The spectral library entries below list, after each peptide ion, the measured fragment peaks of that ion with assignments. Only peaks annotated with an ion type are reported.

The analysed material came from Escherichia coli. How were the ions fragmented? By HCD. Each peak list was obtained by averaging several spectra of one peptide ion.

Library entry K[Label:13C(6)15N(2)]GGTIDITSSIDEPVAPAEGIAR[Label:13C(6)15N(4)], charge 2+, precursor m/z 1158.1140
- 169.133(97) = internal-PV-28
- 185.127(475) = y1
- 197.128(125) = internal-PV
- 198.087(72) = internal-GGT-18
- 201.123(115) = internal-SI
- 216.097(127) = internal-GGT
- 251.159(83) = b3
- 256.164(88) = y2
- 298.139(108) = internal-PAE
- 334.196(288) = b4-18
- 352.206(109) = b4
- 355.160(136) = internal-PAEG
- 426.269(489) = y4
- 437.295(278) = a5
- 447.280(213) = b5-18
- 465.290(243) = b5
- 562.305(233) = b6-18
- 580.317(559) = b6
- 665.406(196) = a7
- 693.401(155) = b7
- 723.401(688) = y7
- 990.559(1000) = y10
- 1101.591(142) = y11-18
- 1119.602(555) = y11
- 1234.628(286) = y12
- 1347.711(104) = y13
- 1434.743(145) = y14
- 1521.776(207) = b15
- 1622.823(216) = y16
Reliability: 99%

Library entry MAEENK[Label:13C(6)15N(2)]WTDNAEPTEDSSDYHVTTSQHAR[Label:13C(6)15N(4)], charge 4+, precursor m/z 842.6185
- 101.071(80) = imm Q
- 102.055(185) = imm E
- 104.053(361) = imm M
- 110.071(594) = imm H
- 136.075(89) = imm Y
- 159.091(159) = imm W
- 171.112(166) = internal-PT-28
- 173.092(103) = internal-AE-28
- 175.090(416) = a2
- 181.097(132) = internal-PT-18
- 185.127(212) = y1
- 199.107(136) = internal-PT
- 201.087(120) = internal-AE
- 203.084(284) = b2
- 209.139(65) = internal-HV-28
- 230.077(69) = internal-DN
- 231.097(79) = internal-TE
- 237.134(65) = internal-HV
- 244.092(54) = internal-EN
- 251.159(66) = internal-NK[Label:13C(6)15N(2)]
- 256.164(102) = y2
- 301.129(118) = internal-YH
- 332.126(121) = b3
- 346.124(57) = internal-TED
- 393.222(116) = y3
- 443.177(137) = internal-PTED
- 521.282(66) = y4
- 523.771(84) = y9(2+)
- 605.303(78) = y10(2+)
- 608.313(172) = y5
- 709.360(256) = y6
- 749.848(104) = y13(2+)
- 807.361(83) = y14(2+)
- 810.407(1000) = y7
- 871.881(73) = y15(2+)
- 891.458(57) = y8-18
- 897.401(68) = b7
- 909.476(616) = y8
- 922.406(115) = y16(2+)
- 962.426(65) = y17-17(2+)
- 970.931(231) = y17(2+)
- 1046.534(351) = y9
- 1113.471(64) = b9
- 1209.599(165) = y10
- 1324.623(57) = y11
Reliability: 99%

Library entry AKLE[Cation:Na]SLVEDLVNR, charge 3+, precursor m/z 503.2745
- 173.130(54) = internal-SL-28
- 175.120(109) = y1
- 183.114(43) = b2-17
- 200.141(107) = b2
- 201.125(89) = internal-SL
- 289.163(39) = y2
- 313.226(26) = b3
- 388.232(65) = y3
- 479.599(57) = y12(3+)
- 495.256(28) = b9-18(2+)
- 501.319(98) = y4
- 589.298(37) = y10-18(2+)
- 598.304(232) = y10(2+)
- 616.347(66) = y5
- 645.840(46) = y11-18(2+)
- 646.337(58) = y11-18(2+)+i
- 654.846(1000) = y11(2+)
- 664.371(24) = b6
- 718.894(53) = y12(2+)
- 745.390(38) = y6
- 763.438(32) = b7
- 1007.506(24) = b9
Reliability: 99%